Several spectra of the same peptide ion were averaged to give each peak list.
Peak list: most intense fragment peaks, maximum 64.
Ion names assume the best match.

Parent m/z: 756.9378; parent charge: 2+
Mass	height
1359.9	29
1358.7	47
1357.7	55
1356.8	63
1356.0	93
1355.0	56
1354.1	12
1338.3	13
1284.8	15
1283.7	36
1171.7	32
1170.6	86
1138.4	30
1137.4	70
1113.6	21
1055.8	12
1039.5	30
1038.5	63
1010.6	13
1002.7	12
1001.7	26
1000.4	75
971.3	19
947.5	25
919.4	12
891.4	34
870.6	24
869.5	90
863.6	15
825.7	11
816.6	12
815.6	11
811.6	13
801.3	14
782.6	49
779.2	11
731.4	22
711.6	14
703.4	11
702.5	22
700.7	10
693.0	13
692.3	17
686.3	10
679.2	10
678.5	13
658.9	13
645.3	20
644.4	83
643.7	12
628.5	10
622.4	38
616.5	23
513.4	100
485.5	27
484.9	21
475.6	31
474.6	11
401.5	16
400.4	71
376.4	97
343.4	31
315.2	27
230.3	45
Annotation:
376.4 y1+
475.6 y2+
622.4 y3+
782.6 y4+
869.5 y5+
1000.4 y6+
1113.6 y7+
1170.6 y8+
343.4 b1+
400.4 b2+
513.4 b3+
644.4 b4+
731.4 b5+
891.4 b6+
1038.5 b7+
1137.4 b8+
315.2 a1+
485.5 a3+
616.5 a4+
401.5 b2+ isotope
645.3 b4+ isotope
870.6 y5+ isotope
1039.5 b7+ isotope
1138.4 b8+ isotope
1171.7 y8+ isotope
Best hit: [TMT6plex]-LGLMSC[Carbamidomethyl]FVK[TMT6plex] - 99%
Bonds covered: 8 of 8

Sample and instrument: Derived from Zea mays. Fragmentation type: CID. Expect fragment mass errors of up to 0.5 m/z.